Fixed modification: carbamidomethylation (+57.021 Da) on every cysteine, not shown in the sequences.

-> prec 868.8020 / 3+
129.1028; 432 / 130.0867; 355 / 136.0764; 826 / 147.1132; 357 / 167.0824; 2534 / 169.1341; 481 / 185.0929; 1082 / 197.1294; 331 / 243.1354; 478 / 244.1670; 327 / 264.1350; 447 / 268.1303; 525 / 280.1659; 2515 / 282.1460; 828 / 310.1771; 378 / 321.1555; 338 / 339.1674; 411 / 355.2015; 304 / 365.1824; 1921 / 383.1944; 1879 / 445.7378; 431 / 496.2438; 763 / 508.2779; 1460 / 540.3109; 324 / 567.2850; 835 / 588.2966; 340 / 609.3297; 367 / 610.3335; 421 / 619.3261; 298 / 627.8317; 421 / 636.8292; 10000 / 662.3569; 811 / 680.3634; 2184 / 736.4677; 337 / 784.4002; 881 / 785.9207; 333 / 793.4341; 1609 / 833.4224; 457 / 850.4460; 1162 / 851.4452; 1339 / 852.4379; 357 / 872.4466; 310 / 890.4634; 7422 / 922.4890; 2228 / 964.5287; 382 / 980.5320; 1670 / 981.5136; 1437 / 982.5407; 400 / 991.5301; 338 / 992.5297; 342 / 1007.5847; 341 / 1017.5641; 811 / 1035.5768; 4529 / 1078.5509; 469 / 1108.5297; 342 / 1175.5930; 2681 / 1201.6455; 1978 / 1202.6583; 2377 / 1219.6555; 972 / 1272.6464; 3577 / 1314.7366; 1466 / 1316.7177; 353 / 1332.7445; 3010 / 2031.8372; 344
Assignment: APDSPVILEIPSLPPSTPPSTPTYK
Assignment confidence: 0.99
Mods: none; Chemical formula: C120H190N26O38; Theoretical neutral mass: 2603.3734 Da; Error: +4.1 ppm; Matched intensity: 78%; Bonds covered: 14 of 24; Protein match: Phosphatidate phosphatase LPIN3 (LPIN3, Q9BQK8); Precursor neutral mass: 2603.384 Da; Residues whose order the peaks leave open: A1-V6, P11-S12, S16-T17, P18-S20, P22-T23
Fragment annotation: 129.10 y(1)-H2O, 130.09 y(1)-NH3, 136.08 immonium Y, 147.11 y(1), 167.08 internal SP-H2O, 169.13 internal PV-CO, 185.09 internal SP, 197.13 internal PV, 243.14 internal LE, 264.14 internal PPS-H2O, 282.15 internal PPS, 310.18 y(2), 383.19 internal PPST, 445.74 y(8)++, 496.24 internal PDSPV, 508.28 y(4), 567.29 b(6), 588.30 y(11)++, 609.33 y(5), 627.83 y(12)-H2O++, 636.83 y(12)++, 662.36 b(7)-H2O, 680.36 b(7), 793.43 b(8), 872.45 y(8)-H2O, 890.46 y(8), 922.49 b(9), 1007.58 a(10), 1017.56 b(10)-H2O, 1035.58 b(10), 1078.55 y(10), 1175.59 y(11), 1201.65 b(12)-H2O, 1202.66 b(12)-H2O M+1, 1219.66 b(12), 1272.65 y(12), 1314.74 b(13)-H2O, 1332.74 b(13)

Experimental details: Species of origin: Homo sapiens. Fragmentation by HCD.